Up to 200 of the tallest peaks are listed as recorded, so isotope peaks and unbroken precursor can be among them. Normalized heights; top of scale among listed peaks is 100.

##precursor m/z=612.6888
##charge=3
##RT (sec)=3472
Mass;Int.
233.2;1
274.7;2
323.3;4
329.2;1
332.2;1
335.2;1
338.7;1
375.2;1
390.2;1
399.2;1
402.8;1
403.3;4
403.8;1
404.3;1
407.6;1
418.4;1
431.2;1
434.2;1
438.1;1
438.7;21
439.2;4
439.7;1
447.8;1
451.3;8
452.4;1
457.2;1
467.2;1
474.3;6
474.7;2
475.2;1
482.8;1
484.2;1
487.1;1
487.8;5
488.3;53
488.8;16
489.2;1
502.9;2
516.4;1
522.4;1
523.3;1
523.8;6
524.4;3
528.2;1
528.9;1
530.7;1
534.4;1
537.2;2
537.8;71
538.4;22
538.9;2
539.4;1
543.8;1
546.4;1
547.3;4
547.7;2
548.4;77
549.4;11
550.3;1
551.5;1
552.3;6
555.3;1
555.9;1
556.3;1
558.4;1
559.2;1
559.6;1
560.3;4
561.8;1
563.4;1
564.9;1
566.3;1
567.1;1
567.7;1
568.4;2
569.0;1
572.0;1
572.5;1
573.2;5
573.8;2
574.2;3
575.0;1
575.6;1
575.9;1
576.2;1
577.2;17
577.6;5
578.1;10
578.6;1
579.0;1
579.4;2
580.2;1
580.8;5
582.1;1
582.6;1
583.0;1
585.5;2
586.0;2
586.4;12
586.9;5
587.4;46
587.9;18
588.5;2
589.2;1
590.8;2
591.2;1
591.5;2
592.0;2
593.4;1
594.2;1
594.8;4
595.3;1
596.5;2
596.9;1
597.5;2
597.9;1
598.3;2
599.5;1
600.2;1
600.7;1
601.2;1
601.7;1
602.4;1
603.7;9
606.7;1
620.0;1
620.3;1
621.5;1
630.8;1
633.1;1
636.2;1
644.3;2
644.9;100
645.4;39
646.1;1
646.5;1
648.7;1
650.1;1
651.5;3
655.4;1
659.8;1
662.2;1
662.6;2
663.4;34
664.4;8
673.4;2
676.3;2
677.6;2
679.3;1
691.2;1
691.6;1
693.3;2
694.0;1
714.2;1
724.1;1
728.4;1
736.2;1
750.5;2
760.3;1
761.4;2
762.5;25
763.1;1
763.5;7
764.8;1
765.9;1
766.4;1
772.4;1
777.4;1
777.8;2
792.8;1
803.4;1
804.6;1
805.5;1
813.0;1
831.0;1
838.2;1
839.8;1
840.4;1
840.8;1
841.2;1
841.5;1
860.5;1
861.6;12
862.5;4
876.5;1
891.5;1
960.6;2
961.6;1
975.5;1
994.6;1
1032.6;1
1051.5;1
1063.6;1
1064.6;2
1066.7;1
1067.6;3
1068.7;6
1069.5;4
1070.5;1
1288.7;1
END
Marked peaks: 644.9 is b9^2, 548.4 is y2, 537.8 is b7^2, 488.3 is b6^2, 587.4 is b8^2, 663.4 is y3, 762.5 is y4, 438.7 is b5^2, 861.6 is y5, 549.4 is y2 isotope, 451.3 is y1, 664.4 is y3 isotope, 580.8 is y8^2, 862.5 is y5 isotope, 403.3 is b4^2, 960.6 is y6, 693.3 is b10^2, 676.3 is b3, 274.7 is y2^2, 961.6 is y6 isotope, 452.4 is y1 isotope
Likeliest peptide: [+304.2071]-YAHEAVVVDPK[+304.2071] (0.99)
Monoisotopic mass: 1835.0438 Da | Share of listed intensity explained: 57% | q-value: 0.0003 | Taxon: Streptomyces formicae | Stretches of unproven order: Y1-H3

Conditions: The analysed material came from Streptomyces formicae. Sample conditions: material: whole-cell biomass; medium: SFM agar; time: 5 days growth. The proteins were cleaved with trypsin. Run on Orbitrap Eclipse, fragmented with CID. The fragment scans are low resolution (about ±0.5 m/z).